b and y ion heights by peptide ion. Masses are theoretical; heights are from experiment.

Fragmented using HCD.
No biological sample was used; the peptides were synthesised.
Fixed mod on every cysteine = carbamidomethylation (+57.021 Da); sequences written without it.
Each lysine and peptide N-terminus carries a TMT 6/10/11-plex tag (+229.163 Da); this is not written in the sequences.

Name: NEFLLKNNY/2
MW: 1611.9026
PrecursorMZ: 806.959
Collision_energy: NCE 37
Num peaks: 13
344.213 290 b1+
473.256 679 b2+
602.379 290 b6++
620.324 889 b3+
659.400 200 b7++
716.422 340 b8++
733.408 999 b4+
767.425 519 y4+
846.492 589 b5+
880.509 390 y5+
993.593 280 y6+
1140.661 250 y7+
1269.704 110 y8+

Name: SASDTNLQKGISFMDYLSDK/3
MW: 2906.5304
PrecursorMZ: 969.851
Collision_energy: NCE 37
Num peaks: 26
317.202 159 b1+
376.276 999 y1+
388.239 116 b2+
475.271 72 b3+
491.303 174 y2+
578.335 319 y3+
590.298 434 b4+
691.419 101 y4+
702.398 217 b9++
730.909 188 b10++
787.451 174 b11++
805.389 217 b6+
830.967 145 b12++
854.482 362 y5+
904.501 72 b13++
918.473 145 b7+
931.510 116 y12++
969.509 130 y6+
1027.535 261 b15++
1046.532 130 b8+
1100.550 87 y7+
1109.067 43 b16++
1159.627 58 y16++
1266.638 43 b19++
1334.650 116 y9+
1504.755 72 y11+

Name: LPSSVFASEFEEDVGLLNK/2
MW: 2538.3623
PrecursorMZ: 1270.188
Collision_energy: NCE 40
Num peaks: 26
343.254 999 b1+
376.276 380 y1+
440.307 60 b2+
490.319 500 y2+
527.339 120 b3+
603.403 400 y3+
614.371 330 b4+
713.440 320 b5+
716.487 140 y4+
773.508 470 y5+
860.508 220 b6+
872.577 370 y6+
931.545 200 b7+
987.604 110 y7+
1018.577 90 b8+
1116.646 120 y8+
1147.620 140 b9+
1245.689 100 y9+
1294.688 60 b10+
1392.757 80 y10+
1423.731 60 b11+
1521.800 30 y11+
1608.832 80 y12+
1667.800 130 b13+
1679.869 40 y13+
1823.890 30 b15+

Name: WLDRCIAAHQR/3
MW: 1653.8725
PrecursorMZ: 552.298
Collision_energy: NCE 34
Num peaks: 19
175.119 999 y1+
256.140 70 y4++
303.178 150 y2+
400.734 150 b4++
416.250 370 b1+
440.236 140 y3+
506.267 350 y8++
511.274 230 y4+
529.334 220 b2+
537.292 140 b6++
572.810 270 b7++
582.311 519 y5+
608.329 120 b8++
644.361 420 b3+
676.858 70 b9++
695.395 150 y6+
740.888 140 b10++
855.425 210 y7+
1215.651 100 b8+

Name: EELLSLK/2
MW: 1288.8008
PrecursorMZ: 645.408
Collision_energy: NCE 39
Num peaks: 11
359.213 539 b1+
376.276 749 y1+
488.255 999 b2+
489.360 410 y2+
576.392 919 y3+
601.339 839 b3+
689.476 500 y4+
714.424 689 b4+
801.456 490 b5+
914.540 190 b6+
931.603 320 y6+

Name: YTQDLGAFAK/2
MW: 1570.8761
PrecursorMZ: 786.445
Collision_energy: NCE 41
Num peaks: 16
376.276 480 y1+
393.234 629 b1+
447.313 350 y2+
494.281 260 b2+
594.381 260 y3+
622.340 170 b3+
722.440 240 y5+
737.367 999 b4+
835.524 180 y6+
850.451 150 b5+
907.472 320 b6+
978.509 180 b7+
1078.609 20 y8+
1125.578 60 b8+
1179.657 30 y9+
1196.615 20 b9+

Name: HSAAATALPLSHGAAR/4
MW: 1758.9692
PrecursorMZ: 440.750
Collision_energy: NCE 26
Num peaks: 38
175.119 20 y1+
184.118 20 b1++
227.634 140 b2++
256.140 70 y5++
263.153 360 b3++
270.152 30 y8+++
298.671 440 b4++
299.656 50 y6++
307.847 10 y9+++
317.193 10 y3+
334.190 140 b5++
356.198 30 y7++
365.209 20 y11+++
367.229 110 b1+
374.215 120 y4+
384.714 100 b6++
404.725 999 y8++
420.232 90 b7++
436.246 320 y14+++
454.261 90 b2+
461.267 280 y9++
476.774 40 b8++
496.785 160 y10++
511.274 100 y5+
525.298 170 b3+
547.309 200 y11++
582.828 100 y12++
596.335 190 b4+
598.306 200 y6+
618.346 50 y13++
667.372 110 b5+
711.390 70 y7+
768.420 10 b6+
808.442 480 y8+
839.457 50 b7+
921.526 30 y9+
952.541 20 b8+
992.564 10 y10+

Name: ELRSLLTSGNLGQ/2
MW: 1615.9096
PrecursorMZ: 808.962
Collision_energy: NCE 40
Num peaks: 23
147.076 350 y1+
204.098 370 y2+
317.182 50 y3+
359.213 210 b1+
471.303 90 b6++
472.297 80 b2+
521.827 80 b7++
565.343 110 b8++
593.853 360 b9++
650.875 999 b10++
707.417 70 b11++
715.430 30 b4+
735.927 90 b12++
828.514 60 b5+
941.598 40 b6+
1042.646 20 b7+
1129.678 20 b8+
1145.627 30 y11+
1186.699 70 b9+
1258.711 50 y12+
1300.742 210 b10+
1413.826 10 b11+
1470.848 10 b12+

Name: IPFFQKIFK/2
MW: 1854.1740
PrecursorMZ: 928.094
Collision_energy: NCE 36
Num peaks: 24
343.254 889 b1+
376.276 190 y1+
440.307 20 b2+
497.347 20 y4++
523.344 160 y2+
561.376 30 y5++
587.375 40 b3+
610.384 40 b6++
634.910 80 y6++
636.428 100 y3+
666.926 30 b7++
708.444 30 y7++
734.444 40 b4+
740.460 30 b8++
756.971 999 y8++
862.502 60 b5+
993.686 90 y4+
1121.745 90 y5+
1219.760 70 b6+
1268.813 90 y6+
1332.844 50 b7+
1415.881 40 y7+
1479.913 30 b8+
1512.934 829 y8+